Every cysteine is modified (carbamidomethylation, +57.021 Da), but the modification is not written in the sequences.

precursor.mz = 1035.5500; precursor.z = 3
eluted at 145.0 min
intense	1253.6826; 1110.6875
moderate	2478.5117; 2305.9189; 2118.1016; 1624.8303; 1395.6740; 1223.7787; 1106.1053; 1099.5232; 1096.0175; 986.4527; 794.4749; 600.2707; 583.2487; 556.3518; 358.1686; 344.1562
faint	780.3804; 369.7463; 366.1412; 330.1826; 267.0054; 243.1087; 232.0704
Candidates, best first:
  NQTGAQPGAAPGEVTEEMLIPADKIGLVIGK - 0.60
Marked peaks: 243.1087 is b_2, 344.1562 is b_3, 583.2487 is b_6-NH3, 600.2707 is b_6, 1110.6875 is y_11, 1223.7787 is y_12

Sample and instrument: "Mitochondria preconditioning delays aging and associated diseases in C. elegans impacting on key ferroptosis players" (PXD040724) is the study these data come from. Sample source (organism): Caenorhabditis elegans. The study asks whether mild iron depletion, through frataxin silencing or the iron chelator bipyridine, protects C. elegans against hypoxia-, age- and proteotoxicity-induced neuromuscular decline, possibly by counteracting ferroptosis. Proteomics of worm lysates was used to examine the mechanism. Proteolysis was carried out with trypsin. The instrument in this experiment was Q Exactive.